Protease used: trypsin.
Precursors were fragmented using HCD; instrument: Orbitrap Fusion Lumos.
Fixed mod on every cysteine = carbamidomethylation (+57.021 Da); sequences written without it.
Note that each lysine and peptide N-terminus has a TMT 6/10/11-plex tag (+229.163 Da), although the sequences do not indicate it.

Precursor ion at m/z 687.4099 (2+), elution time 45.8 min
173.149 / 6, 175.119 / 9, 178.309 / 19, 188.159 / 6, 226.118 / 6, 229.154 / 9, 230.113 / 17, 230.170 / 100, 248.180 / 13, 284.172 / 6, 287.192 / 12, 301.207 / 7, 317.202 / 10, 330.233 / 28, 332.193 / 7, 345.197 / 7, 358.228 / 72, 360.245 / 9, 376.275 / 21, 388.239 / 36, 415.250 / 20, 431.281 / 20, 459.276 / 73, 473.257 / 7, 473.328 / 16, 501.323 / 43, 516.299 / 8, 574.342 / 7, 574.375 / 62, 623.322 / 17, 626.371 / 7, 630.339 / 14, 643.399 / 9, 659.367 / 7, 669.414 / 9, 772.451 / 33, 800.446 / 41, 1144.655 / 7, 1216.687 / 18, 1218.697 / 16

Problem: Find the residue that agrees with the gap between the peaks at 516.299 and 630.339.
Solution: The spacing comes out at 114.040. That corresponds to asparagine (N), residue mass 114.043.

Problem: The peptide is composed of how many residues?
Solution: 10 residues in total.

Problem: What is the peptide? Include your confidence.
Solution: GAGTNGLPTK
Posterior probability: 99%
Other contenders: n/a

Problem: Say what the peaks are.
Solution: AGT internal = 230.11 | cleaved tag = 230.17 | b1 = 287.19 | a2 = 330.23 | b2 = 358.23 | y1 = 376.28 | b3 = 415.25 | b4 = 516.30 | y3 = 574.38 | b5 = 630.34 | a7 = 772.45 | b7 = 800.45

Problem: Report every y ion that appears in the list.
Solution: y1 and y3.

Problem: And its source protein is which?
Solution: UPF0729 protein C18orf32 homolog (Q91WE4), residues 52 to 61.

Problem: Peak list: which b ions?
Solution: b1, b2, b3, b4, b5 and b7.